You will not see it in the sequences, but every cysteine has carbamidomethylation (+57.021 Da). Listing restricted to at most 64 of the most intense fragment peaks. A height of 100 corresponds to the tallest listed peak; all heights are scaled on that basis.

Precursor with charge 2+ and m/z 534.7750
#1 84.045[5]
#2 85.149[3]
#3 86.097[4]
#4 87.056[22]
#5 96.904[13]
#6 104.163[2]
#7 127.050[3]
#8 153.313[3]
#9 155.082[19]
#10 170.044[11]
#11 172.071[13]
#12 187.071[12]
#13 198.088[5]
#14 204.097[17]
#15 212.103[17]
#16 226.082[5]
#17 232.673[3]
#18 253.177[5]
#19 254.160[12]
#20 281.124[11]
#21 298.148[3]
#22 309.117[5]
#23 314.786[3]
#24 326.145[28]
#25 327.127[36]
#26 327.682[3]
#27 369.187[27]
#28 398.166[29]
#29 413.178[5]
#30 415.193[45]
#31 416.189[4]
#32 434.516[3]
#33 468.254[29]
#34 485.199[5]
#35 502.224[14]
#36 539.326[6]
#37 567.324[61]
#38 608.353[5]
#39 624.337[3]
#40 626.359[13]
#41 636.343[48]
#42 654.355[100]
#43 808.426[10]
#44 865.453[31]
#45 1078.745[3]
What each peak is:
87.056,imm(N)
155.082,int(PG)
172.071,int(GN)
187.071,y(2)-NH3
204.097,y(2)
212.103,int(PGG)
254.160,b(2)
326.145,int(PGGN)
327.682,b(6)^2
369.187,b(3)
398.166,y(5)-NH3
415.193,y(5)
468.254,b(4)
485.199,y(6)-NH3
502.224,y(6)
539.326,a(5)
567.324,b(5)
626.359,a(6)
636.343,b(6)-H2O
654.355,b(6)
808.426,b(8)
865.453,b(9)
Possible sequences:
1) RPDVVSPGGNA (0.99)
Molecular formula: C44H73N15O16 | Precursor mass error: -0.5 ppm | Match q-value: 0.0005 | Protein: Allophycocyanin alpha subunit apoprotein (Osc7112_3247, K9VK86) | Measured neutral mass: 1067.535 Da

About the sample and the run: Enzyme: trypsin. Recorded with HCD fragmentation (instrument: Q Exactive).